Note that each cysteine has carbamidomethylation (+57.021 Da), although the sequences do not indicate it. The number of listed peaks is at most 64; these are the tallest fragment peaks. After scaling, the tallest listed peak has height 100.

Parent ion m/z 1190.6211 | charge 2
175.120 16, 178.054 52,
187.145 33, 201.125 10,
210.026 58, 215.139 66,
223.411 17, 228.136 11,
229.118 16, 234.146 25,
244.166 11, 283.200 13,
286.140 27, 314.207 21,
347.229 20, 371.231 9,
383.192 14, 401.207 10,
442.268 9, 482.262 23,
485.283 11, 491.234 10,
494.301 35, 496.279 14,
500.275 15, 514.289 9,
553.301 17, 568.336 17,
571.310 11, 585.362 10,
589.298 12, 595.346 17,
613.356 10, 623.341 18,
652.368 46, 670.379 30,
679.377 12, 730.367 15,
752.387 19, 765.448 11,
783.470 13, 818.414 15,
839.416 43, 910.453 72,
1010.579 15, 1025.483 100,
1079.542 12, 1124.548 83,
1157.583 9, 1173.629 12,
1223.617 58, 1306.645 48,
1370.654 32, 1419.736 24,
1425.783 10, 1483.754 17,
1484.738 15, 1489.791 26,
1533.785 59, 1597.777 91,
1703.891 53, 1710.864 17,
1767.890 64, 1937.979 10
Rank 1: TLVEGLGINLM[Oxidation]VVDASEEFLSK
ID confidence: 0.99
Molecular formula: C105H174N24O36S
Monoisotopic mass: 2379.2243 Da
Precursor error: +1.4 ppm
Backbone bonds with an ion: 18 of 21
Residues the ladder does not order: T1-L2, N9-L10, S21-K22
Fragment ions: 234.146 -> y2 +SK | 347.229 -> y3 +L | 494.301 -> y4 +F | 623.341 -> y5 +E | 752.387 -> y6 +E | 839.416 -> y7 +S | 910.453 -> y8 +A | 1025.483 -> y9 +D | 1124.548 -> y10 +V | 1223.617 -> y11 +V | 1370.654 -> y12 +M[Oxidation] | 1597.777 -> y14 +NL | 1710.864 -> y15 +I | 1767.890 -> y16 +G | 1937.979 -> y18 +GL | 215.139 -> b2 +TL | 314.207 -> b3 +V | 500.275 -> b5 +EG | 613.356 -> b6 +L | 670.379 -> b7 +G | 783.470 -> b8 +I | 1419.736 -> y13-CH4SO | 1533.785 -> y14-CH4SO | 1703.891 -> y16-CH4SO | 482.262 -> b5-H2O | 595.346 -> b6-H2O | 652.368 -> b7-H2O | 765.448 -> b8-H2O | 187.145 -> a2 | 585.362 -> a6 | 201.125 -> int. LS | 228.136 -> int. IN | 229.118 -> int. VE | 286.140 -> int. VEG

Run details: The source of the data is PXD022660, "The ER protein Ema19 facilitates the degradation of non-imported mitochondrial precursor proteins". Species in the dataset: Chlamydomonas reinhardtii and Saccharomyces cerevisiae. Conditions of this sample: material: cell lysate; medium: full medium with 2% glucose; extract: GFP-Trap co-immunoprecipitation, on-bead tryptic digest. The protease here was trypsin. Instrument of acquisition: Q Exactive HF. Charge deconvolution was applied to those fragments whose charge was readable.